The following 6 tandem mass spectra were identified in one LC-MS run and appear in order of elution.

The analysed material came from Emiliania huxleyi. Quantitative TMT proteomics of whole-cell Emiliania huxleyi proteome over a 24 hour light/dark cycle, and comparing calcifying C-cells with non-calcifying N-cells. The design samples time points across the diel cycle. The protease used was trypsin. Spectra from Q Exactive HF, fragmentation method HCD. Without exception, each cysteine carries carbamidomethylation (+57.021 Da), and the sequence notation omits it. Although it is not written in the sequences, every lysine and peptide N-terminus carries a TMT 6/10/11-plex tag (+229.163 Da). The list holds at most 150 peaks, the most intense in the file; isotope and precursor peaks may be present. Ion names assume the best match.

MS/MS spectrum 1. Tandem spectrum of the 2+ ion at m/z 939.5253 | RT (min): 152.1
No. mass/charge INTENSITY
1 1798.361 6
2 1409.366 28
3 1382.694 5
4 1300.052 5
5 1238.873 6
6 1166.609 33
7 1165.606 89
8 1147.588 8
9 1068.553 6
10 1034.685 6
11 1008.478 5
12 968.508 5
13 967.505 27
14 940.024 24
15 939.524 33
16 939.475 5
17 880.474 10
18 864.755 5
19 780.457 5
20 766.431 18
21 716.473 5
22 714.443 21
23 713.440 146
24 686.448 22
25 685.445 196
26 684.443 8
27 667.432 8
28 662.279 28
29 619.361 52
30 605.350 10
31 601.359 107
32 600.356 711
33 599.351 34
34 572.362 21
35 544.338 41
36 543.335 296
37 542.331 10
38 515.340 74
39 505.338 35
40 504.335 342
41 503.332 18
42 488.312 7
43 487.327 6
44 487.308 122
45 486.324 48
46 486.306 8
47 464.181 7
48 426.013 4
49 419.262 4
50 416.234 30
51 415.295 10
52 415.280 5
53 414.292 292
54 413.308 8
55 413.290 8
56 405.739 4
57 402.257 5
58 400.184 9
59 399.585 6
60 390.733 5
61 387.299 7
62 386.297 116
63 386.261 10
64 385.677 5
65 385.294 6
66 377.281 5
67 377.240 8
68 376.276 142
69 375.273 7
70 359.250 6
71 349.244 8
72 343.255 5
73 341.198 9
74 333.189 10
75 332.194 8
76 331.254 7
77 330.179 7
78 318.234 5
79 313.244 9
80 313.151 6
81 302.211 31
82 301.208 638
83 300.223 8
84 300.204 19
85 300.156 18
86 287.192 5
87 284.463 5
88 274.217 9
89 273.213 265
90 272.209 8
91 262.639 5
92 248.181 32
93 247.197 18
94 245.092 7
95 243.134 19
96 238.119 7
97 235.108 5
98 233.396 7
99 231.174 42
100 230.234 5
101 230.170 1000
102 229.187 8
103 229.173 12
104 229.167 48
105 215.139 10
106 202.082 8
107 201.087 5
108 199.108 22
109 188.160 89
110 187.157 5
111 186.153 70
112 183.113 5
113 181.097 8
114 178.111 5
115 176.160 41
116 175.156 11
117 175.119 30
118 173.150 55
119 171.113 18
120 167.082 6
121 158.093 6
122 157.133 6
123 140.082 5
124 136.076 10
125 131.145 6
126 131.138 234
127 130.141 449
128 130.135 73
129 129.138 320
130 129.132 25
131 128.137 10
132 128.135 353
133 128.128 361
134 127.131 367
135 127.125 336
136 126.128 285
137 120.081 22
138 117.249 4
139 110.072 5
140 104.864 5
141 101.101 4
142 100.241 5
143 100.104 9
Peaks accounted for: 120.08 (imm F), 126.13 (reporter ion), 127.13 (reporter ion), 127.13 (reporter ion), 128.13 (reporter ion), 128.14 (reporter ion), 128.14 (reporter ion), 129.13 (reporter ion), 129.14 (reporter ion), 130.14 (reporter ion), 130.14 (reporter ion), 131.14 (reporter ion), 131.15 (reporter ion), 171.11 (int GI), 181.10 (int PT-H2O), 199.11 (int PT), 202.08 (int SN), 215.14 (int LE-CO), 230.17 (intact tag), 231.17 (intact tag isotope), 243.13 (int LE), 273.21 (a1), 274.22 (a1 isotope), 300.16 (int LEG), 301.21 (b1), 302.21 (b1 isotope), 359.25 (y1-NH3), 376.28 (y1), 377.28 (y1 isotope), 386.30 (a2), 387.30 (a2 isotope), 400.18 (int PTSN), 414.29 (b2), 415.30 (b2 isotope), 464.18 (int SNFD), 486.32 (y2-H2O), 487.31 (y2-NH3), 487.33 (y2-H2O isotope), 488.31 (y2-NH3 isotope), 504.34 (y2), 505.34 (y2 isotope), 515.34 (a3), 543.34 (b3), 544.34 (b3 isotope), 572.36 (a4), 600.36 (b4), 601.36 (b4 isotope), 619.36 (y3), 662.28 (int PTSNFD), 685.45 (a5), 686.45 (a5 isotope), 713.44 (b5), 714.44 (b5 isotope), 766.43 (y4), 880.47 (y5), 939.52 (precursor++), 940.02 (precursor++ isotope), 967.51 (y6), 968.51 (y6 isotope), 1068.55 (y7), 1147.59 (y8-H2O), 1165.61 (y8), 1166.61 (y8 isotope)
Assignment: ALEGIPTSNFDQK, probability 99%
Chemical formula: C78[13C]8H138N18[15N]2O26

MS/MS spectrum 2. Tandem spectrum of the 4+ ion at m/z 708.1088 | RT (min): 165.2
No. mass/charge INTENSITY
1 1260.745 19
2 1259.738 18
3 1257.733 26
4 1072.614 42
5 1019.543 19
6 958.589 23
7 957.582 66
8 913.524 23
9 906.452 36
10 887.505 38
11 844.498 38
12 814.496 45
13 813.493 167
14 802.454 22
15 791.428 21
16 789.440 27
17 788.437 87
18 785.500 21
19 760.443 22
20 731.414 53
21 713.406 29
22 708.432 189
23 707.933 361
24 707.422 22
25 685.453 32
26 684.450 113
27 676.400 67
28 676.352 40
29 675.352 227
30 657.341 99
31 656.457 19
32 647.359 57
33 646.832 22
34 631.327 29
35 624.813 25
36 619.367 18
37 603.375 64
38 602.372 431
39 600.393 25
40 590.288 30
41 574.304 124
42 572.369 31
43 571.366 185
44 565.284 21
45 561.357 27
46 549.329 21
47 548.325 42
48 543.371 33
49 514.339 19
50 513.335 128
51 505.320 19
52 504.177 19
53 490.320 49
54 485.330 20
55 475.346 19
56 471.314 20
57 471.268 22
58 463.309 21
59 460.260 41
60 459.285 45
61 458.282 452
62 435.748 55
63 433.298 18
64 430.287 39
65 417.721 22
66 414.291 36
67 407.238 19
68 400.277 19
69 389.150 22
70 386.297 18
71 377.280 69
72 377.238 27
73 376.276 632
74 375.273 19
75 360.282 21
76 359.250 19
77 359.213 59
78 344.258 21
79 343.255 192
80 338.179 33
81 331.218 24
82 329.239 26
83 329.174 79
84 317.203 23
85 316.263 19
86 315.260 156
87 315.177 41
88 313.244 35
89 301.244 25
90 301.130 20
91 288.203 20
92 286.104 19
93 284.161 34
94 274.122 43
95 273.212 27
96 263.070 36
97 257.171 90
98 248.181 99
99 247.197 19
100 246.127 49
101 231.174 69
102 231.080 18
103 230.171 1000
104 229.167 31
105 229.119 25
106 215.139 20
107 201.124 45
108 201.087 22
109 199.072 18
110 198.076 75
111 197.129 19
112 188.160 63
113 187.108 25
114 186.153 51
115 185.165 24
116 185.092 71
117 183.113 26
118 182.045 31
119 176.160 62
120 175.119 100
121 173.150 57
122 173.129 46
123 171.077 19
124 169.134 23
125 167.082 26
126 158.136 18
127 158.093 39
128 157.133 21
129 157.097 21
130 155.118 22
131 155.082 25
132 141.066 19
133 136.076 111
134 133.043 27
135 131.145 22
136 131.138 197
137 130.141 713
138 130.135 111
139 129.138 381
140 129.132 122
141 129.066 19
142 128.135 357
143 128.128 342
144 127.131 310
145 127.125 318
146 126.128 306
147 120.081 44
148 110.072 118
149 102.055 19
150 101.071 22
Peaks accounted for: 102.06 (imm E), 110.07 (imm H), 126.13 (reporter ion), 127.13 (reporter ion), 127.13 (reporter ion), 128.13 (reporter ion), 128.14 (reporter ion), 129.13 (reporter ion), 129.14 (reporter ion), 130.14 (reporter ion), 130.14 (reporter ion), 131.14 (reporter ion), 131.15 (reporter ion), 133.04 (imm C(cam)), 136.08 (imm Y), 230.17 (intact tag), 231.17 (intact tag isotope), 257.17 (y2++), 331.22 (a1), 359.21 (b1), 359.25 (y1-NH3), 376.28 (y1), 377.28 (y1 isotope), 389.15 (int CLD), 460.26 (b2), 504.18 (int CLDD), 513.34 (y2), 514.34 (y2 isotope), 574.30 (b3), 590.29 (y7++), 646.83 (y8++), 647.36 (a4), 657.34 (b4-H2O), 675.35 (b4), 676.35 (b4 isotope), 676.40 (y3), 760.44 (a5), 788.44 (b5), 789.44 (b5 isotope), 791.43 (y4), 887.51 (b6), 906.45 (y5), 1019.54 (y6)
Assignment: ETNTLVSDM[+15.9949]TTVICLDDYHK, probability 99%
Chemical formula: C115[13C]8H199N27[15N]2O42S2

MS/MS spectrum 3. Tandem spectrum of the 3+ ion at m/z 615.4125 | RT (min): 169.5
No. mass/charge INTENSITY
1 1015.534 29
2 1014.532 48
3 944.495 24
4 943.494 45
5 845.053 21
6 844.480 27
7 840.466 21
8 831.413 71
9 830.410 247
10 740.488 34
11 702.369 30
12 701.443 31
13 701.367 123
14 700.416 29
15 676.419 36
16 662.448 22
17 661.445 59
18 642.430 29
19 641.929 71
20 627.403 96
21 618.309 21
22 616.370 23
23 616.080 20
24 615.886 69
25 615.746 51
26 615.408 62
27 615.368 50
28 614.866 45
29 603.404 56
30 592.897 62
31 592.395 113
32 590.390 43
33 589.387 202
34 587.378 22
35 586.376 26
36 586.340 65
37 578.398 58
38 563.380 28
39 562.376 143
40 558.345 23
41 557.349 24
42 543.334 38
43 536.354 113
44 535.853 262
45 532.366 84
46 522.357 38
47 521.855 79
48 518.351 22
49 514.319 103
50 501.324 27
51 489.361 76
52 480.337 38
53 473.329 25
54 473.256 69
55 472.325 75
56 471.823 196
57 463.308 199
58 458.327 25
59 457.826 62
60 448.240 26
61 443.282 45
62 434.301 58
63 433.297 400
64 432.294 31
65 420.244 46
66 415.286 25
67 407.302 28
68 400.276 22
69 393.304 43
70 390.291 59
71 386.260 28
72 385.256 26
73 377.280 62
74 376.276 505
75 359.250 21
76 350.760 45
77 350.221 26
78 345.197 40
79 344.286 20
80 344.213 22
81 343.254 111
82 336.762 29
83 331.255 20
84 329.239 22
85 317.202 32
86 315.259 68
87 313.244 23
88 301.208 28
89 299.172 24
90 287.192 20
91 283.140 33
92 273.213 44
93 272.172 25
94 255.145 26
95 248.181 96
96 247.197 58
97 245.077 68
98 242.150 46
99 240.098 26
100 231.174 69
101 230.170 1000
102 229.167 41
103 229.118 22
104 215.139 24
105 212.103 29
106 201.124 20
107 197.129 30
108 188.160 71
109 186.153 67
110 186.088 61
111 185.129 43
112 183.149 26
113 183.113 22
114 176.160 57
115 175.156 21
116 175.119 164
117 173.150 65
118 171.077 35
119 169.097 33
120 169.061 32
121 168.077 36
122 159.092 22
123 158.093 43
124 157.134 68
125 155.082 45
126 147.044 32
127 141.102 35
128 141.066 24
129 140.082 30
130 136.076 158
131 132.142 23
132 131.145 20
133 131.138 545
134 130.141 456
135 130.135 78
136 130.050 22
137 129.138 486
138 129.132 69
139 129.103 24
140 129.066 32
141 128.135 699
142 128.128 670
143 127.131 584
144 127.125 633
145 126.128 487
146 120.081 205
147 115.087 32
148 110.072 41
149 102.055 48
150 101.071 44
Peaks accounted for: 101.07 (imm Q), 102.06 (imm E), 126.13 (reporter ion), 127.13 (reporter ion), 127.13 (reporter ion), 128.13 (reporter ion), 128.14 (reporter ion), 129.13 (reporter ion), 129.14 (reporter ion), 130.14 (reporter ion), 130.14 (reporter ion), 131.14 (reporter ion), 131.15 (reporter ion), 132.14 (reporter ion isotope), 230.17 (intact tag), 231.17 (intact tag isotope), 315.26 (a1), 343.25 (b1), 350.76 (b2++), 359.25 (y1-NH3), 376.28 (y1), 377.28 (y1 isotope), 407.30 (b3++), 443.28 (y6-NH3++), 463.31 (y2), 471.82 (b4++), 472.33 (b4++ isotope), 535.85 (b5++), 536.35 (b5++ isotope), 562.38 (y3), 563.38 (y3 isotope), 592.40 (b6++), 592.90 (b6++ isotope), 615.41 (precursor+++), 615.75 (precursor+++ isotope), 616.08 (precursor+++ 2nd isotope), 641.93 (b7++), 642.43 (b7++ isotope), 661.45 (y4), 662.45 (y4 isotope)
Assignment: LKLEQLVVSK, probability 99%
Chemical formula: C77[13C]12H157N16[15N]3O21

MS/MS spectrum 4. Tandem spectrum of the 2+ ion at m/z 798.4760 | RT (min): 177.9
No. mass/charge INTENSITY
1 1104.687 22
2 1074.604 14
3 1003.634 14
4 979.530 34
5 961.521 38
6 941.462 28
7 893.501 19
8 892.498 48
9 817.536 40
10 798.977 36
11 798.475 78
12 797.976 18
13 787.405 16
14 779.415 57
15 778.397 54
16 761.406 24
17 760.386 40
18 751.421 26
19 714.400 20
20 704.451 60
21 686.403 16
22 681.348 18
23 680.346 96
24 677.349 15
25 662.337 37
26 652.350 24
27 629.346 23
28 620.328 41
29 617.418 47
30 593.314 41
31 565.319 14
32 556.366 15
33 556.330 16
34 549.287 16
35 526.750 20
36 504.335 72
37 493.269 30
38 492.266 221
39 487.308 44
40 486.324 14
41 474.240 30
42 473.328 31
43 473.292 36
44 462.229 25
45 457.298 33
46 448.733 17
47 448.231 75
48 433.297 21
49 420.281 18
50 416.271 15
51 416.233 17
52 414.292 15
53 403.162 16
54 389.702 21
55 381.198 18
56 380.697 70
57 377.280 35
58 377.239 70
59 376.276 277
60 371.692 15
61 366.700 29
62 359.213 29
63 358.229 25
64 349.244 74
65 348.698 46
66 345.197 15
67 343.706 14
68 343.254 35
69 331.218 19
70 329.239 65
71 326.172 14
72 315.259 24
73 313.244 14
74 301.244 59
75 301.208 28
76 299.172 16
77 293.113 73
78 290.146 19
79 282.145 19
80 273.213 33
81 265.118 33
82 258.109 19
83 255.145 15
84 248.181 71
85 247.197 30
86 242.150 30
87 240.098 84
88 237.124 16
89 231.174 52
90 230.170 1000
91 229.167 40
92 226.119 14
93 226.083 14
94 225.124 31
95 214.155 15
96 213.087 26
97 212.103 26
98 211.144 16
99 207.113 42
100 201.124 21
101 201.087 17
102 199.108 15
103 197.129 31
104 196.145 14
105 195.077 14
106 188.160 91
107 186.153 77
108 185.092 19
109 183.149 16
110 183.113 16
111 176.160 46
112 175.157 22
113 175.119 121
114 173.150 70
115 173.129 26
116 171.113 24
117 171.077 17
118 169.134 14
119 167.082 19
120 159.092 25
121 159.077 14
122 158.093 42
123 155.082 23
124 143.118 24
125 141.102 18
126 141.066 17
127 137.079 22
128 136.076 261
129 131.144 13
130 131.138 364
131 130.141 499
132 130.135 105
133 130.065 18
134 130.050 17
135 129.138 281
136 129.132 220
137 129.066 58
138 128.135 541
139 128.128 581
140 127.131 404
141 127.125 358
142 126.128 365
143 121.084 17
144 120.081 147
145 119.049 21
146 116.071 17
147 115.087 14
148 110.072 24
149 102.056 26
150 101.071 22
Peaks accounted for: 101.07 (imm Q), 120.08 (imm F), 121.08 (imm F isotope), 126.13 (reporter ion), 127.13 (reporter ion), 127.13 (reporter ion), 128.13 (reporter ion), 128.14 (reporter ion), 129.13 (reporter ion), 129.14 (reporter ion), 130.14 (reporter ion), 130.14 (reporter ion), 131.14 (reporter ion), 131.14 (reporter ion), 230.17 (intact tag), 231.17 (intact tag isotope), 349.24 (a1), 376.28 (y1), 377.24 (b1), 377.28 (y1 isotope), 486.32 (y2-H2O), 487.31 (y2-NH3), 492.27 (b2), 493.27 (b2 isotope), 504.34 (y2), 565.32 (a3), 593.31 (b3), 617.42 (y3), 652.35 (a4), 662.34 (b4-H2O), 680.35 (b4), 681.35 (b4 isotope), 704.45 (y4), 751.42 (a5), 761.41 (b5-H2O), 779.42 (b5), 798.48 (precursor++), 798.98 (precursor++ isotope), 817.54 (y5), 892.50 (b6), 893.50 (b6 isotope), 961.52 (b7-H2O), 979.53 (b7), 1003.63 (y7), 1074.60 (b8-H2O), 1104.69 (y8)
Assignment: FDTSVLSLQK, probability 99%
Chemical formula: C67[13C]8H124N14[15N]2O21

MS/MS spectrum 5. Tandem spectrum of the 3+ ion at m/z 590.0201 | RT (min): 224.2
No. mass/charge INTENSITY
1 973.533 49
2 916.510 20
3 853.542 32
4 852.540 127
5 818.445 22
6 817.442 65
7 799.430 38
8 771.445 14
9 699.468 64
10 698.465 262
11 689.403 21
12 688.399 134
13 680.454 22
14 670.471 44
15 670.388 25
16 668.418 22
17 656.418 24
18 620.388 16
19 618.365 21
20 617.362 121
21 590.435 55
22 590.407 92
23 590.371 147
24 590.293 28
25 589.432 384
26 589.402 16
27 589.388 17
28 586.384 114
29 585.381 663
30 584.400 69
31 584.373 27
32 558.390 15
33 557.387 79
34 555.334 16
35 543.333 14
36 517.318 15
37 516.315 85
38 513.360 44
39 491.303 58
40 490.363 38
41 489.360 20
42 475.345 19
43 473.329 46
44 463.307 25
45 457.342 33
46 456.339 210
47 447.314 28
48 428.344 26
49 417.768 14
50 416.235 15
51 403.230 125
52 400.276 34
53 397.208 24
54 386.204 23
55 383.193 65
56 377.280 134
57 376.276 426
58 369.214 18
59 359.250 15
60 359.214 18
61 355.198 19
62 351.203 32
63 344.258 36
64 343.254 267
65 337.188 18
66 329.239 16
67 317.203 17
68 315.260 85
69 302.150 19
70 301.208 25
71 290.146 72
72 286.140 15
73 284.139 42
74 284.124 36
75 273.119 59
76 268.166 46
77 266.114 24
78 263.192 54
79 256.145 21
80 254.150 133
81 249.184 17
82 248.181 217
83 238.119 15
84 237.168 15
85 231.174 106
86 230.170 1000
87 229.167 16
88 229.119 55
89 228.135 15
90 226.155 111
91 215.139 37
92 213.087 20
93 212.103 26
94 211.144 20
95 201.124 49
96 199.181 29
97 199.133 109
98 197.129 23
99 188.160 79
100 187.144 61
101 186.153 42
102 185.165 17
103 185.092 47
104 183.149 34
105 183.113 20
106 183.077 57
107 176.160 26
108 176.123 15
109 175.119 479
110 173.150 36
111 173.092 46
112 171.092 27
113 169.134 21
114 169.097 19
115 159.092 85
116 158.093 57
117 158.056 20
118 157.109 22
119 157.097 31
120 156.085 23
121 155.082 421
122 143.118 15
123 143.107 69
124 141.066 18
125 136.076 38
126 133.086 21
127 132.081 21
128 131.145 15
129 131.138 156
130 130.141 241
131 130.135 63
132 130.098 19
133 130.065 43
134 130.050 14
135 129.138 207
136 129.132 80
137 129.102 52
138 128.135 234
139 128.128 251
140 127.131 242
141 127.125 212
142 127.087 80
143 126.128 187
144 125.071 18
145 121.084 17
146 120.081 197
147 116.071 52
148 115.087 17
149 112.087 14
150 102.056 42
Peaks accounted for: 102.06 (imm E), 112.09 (imm R-NH3), 126.13 (reporter ion), 127.13 (reporter ion), 127.13 (reporter ion), 128.13 (reporter ion), 128.14 (reporter ion), 129.13 (reporter ion), 129.14 (reporter ion), 130.14 (reporter ion), 130.14 (reporter ion), 131.14 (reporter ion), 131.15 (reporter ion), 157.11 (y1-H2O), 158.09 (y1-NH3), 175.12 (y1), 176.12 (y1 isotope), 230.17 (intact tag), 231.17 (intact tag isotope), 254.15 (int PGV), 268.17 (int LPG), 273.12 (y2-NH3), 286.14 (int GVE), 290.15 (y2), 315.26 (a1), 343.25 (b1), 344.26 (b1 isotope), 383.19 (int PGVE), 386.20 (y3-NH3), 397.21 (int ELPG), 403.23 (y3), 428.34 (a2), 456.34 (b2), 457.34 (b2 isotope), 516.32 (y4), 517.32 (y4 isotope), 557.39 (a3), 558.39 (a3 isotope), 585.38 (b3), 586.38 (b3 isotope), 617.36 (y5), 618.37 (y5 isotope), 670.39 (y6-H2O), 670.47 (a4), 680.45 (b4-H2O), 688.40 (y6), 689.40 (y6 isotope), 698.47 (b4), 699.47 (b4 isotope), 799.43 (y7-H2O), 817.44 (y7), 818.45 (y7 isotope), 852.54 (b6), 853.54 (b6 isotope), 916.51 (y8), 973.53 (y9)
Assignment: LLELPGVEATLIDR, probability 99%
Chemical formula: C77[13C]4H139N18[15N]O24

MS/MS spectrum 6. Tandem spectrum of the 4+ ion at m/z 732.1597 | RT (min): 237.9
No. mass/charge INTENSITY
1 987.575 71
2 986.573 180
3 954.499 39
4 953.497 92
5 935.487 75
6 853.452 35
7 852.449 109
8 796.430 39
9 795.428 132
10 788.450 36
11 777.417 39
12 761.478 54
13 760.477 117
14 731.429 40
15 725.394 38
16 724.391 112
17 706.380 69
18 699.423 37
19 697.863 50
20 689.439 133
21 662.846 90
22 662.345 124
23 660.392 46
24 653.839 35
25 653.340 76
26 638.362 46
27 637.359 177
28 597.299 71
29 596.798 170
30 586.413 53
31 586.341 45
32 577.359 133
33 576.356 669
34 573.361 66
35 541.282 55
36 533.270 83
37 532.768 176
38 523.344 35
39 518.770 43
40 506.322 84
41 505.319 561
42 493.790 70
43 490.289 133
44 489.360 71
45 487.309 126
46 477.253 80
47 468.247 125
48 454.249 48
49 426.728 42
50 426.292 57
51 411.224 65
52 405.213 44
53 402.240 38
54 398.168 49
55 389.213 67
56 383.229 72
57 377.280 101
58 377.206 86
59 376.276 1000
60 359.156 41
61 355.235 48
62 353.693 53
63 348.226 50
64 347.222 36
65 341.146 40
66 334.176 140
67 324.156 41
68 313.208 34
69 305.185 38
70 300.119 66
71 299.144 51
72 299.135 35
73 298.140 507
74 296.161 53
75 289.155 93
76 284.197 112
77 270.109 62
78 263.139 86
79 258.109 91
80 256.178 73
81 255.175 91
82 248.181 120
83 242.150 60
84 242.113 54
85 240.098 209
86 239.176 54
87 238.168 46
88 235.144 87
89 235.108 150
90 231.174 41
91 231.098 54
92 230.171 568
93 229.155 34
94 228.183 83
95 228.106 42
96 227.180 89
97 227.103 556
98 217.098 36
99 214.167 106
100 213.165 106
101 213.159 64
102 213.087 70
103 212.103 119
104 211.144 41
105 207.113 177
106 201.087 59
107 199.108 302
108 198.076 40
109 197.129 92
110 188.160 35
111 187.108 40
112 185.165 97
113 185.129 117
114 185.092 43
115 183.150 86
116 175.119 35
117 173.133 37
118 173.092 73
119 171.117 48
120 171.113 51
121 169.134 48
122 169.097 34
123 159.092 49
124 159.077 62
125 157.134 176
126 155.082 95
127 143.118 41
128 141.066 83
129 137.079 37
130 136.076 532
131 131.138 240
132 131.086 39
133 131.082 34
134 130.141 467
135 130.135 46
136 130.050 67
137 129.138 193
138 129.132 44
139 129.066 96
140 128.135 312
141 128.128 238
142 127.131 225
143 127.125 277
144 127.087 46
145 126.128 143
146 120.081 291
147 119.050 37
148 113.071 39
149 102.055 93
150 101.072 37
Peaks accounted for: 101.07 (imm Q), 102.06 (imm E), 120.08 (imm F), 126.13 (reporter ion), 127.13 (reporter ion), 127.13 (reporter ion), 128.13 (reporter ion), 128.14 (reporter ion), 129.13 (reporter ion), 129.14 (reporter ion), 130.14 (reporter ion), 130.14 (reporter ion), 131.14 (reporter ion), 136.08 (imm Y), 137.08 (imm Y isotope), 230.17 (intact tag), 231.17 (intact tag isotope), 284.20 (int ALV), 298.14 (int PEA), 299.14 (int PEA isotope), 334.18 (int VAY), 341.15 (int TEQ-H2O), 355.24 (int ALVA), 359.16 (int TEQ), 376.28 (y1), 377.21 (b1), 377.28 (y1 isotope), 411.22 (int PEAL), 426.29 (b2-CH4SO), 487.31 (y2-H2O), 490.29 (b2), 493.79 (y7++), 505.32 (y2), 506.32 (y2 isotope), 573.36 (b3-CH4SO), 576.36 (y3), 577.36 (y3 isotope), 637.36 (b3), 638.36 (b3 isotope), 660.39 (b4-CH4SO), 689.44 (y4), 706.38 (b4-H2O), 724.39 (b4), 725.39 (b4 isotope), 731.43 (b5-CH4SO), 760.48 (y5), 761.48 (y5 isotope), 777.42 (b5-H2O), 788.45 (b6-CH4SO), 795.43 (b5), 796.43 (b5 isotope), 852.45 (b6), 853.45 (b6 isotope), 935.49 (b7-H2O), 953.50 (b7), 954.50 (b7 isotope), 986.57 (y7), 987.58 (y7 isotope)
Assignment: M[+15.9949]IFSAGTEQLALVAYVPEALAEK, probability 99%
Chemical formula: C128[13C]8H219N27[15N]2O39S